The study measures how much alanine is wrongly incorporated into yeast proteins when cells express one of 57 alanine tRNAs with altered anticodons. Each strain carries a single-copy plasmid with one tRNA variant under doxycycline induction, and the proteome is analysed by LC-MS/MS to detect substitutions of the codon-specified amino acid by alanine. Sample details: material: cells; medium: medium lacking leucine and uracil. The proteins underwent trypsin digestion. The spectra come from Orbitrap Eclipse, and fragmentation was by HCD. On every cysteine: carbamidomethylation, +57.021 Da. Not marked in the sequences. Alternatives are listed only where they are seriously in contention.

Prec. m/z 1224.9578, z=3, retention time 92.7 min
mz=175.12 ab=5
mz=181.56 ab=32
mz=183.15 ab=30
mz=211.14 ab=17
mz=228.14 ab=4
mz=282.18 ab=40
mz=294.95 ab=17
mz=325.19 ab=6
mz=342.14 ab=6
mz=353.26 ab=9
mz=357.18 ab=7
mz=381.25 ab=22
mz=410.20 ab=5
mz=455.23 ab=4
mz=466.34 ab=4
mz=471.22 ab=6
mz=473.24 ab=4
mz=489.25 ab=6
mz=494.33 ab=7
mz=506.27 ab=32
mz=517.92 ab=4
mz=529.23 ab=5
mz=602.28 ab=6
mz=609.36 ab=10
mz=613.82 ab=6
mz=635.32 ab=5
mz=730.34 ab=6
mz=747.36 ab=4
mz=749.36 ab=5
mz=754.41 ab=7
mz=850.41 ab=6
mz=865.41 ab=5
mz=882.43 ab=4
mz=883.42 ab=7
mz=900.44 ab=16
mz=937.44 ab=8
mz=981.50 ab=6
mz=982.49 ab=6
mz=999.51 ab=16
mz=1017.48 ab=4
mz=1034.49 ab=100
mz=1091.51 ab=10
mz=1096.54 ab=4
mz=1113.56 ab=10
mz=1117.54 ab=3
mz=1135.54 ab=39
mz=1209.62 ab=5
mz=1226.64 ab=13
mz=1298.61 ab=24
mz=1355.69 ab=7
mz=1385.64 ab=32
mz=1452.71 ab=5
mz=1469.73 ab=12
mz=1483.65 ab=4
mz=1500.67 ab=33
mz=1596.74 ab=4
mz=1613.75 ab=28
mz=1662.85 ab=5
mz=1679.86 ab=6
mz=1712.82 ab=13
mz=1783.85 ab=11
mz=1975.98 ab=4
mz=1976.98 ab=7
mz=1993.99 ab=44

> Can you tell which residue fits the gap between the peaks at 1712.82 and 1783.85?
The two peaks differ by 71.03; this matches alanine (A), residue mass 71.04.

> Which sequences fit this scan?
#1 NGSTLEQK[Acetyl]VNLENPIPIAVLDSYTPSTNEPYAR (confident, 99%)

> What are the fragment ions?
  175.12 y1
  506.27 y4
  635.32 y5
  749.36 y6
  850.41 y7
  937.44 y8
  1034.49 y9
  1135.54 y10
  1298.61 y11
  1385.64 y12
  1500.67 y13
  1613.75 y14
  1712.82 y15
  1783.85 y16
  1993.99 y18
  473.24 b5
  602.28 b6
  730.34 b7
  900.44 b8
  999.51 b9
  1113.56 b10
  1226.64 b11
  613.82 b11++
  1355.69 b12
  1469.73 b13
  1679.86 b15
  489.25 y4-NH3
  1017.48 y9-NH3
  1117.54 y10-H2O
  1975.98 y18-H2O
  342.14 b4-H2O
  455.23 b5-H2O
  882.43 b8-H2O
  883.42 b8-NH3
  981.50 b9-H2O
  982.49 b9-NH3
  1096.54 b10-NH3
  1209.62 b11-NH3
  1452.71 b13-NH3
  1662.85 b15-NH3
  183.15 PI-CO internal
  211.14 PI internal
  228.14 NL internal
  282.18 PIA internal
  325.19 NPI internal
  357.18 NLE internal
  381.25 PIAV internal
  471.22 NLEN internal
  494.33 PIAVL internal
  529.23 PSTNE internal
  609.36 PIAVLD internal
  1976.98 y18-H2O iso1

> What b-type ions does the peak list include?
b5, b6, b7, b8, b9, b10, b11, b12, b13 and b15.

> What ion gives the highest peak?
The signal at m/z 1034.49 is annotated y9: the last 9 residues (PSTNEPYAR), charge 1+.

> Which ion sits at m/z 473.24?
That peak, m/z 473.24, is b5: the first 5 residues (NGSTL), charge 1+.